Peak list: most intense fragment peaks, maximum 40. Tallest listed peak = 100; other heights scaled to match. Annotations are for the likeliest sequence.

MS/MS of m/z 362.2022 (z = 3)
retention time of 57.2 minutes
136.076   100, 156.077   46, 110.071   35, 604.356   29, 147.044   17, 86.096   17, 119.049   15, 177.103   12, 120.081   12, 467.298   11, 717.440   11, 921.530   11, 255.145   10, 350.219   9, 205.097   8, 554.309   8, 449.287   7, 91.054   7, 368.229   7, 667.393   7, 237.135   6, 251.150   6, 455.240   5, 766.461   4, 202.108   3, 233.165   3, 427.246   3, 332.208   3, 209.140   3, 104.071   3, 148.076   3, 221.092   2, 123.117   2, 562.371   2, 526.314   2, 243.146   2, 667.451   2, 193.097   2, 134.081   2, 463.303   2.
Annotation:
mz,ion
136.076,imm Y
156.077,y1
110.071,imm H
604.356,y5
86.096,imm L/I
177.103,internal GF-28
120.081,imm F
467.298,y4
717.440,y6
921.530,y8
255.145,y2
350.219,y3-18
205.097,internal GF
449.287,y4-18
368.229,y3
237.135,y2-18
251.150,internal LH
455.240,internal GFLH
221.092,b2
193.097,a2
463.303,internal LHVI
Suggested sequence: YGFLHVIVH (secure, 99%)
Modifications: none | Elemental formula: C54H77N13O11 | Monoisotopic mass: 1083.5866 Da | Precursor error: -1.6 ppm | Bond coverage: 8 of 8 | Organism: Homo sapiens | Stretches of unproven order: none

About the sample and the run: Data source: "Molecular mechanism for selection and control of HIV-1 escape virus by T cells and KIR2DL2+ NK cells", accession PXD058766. Species listed for the study: Homo sapiens and Human immunodeficiency virus 1. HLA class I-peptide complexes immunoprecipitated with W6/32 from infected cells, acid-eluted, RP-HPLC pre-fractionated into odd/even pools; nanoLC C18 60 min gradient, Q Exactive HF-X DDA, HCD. Sample conditions: strain: CD4.221-C*12:02; material: B lymphoblastoid cells; treatment: HIV-1 NL4-3 PolV472A infection; genotype: virus Pol V472A mutant; time: 3 days post infection; extract: HLA class I peptides (W6/32 immunoprecipitation); fraction: even fraction pool. Data were acquired on peptides that had not been treated with a protease.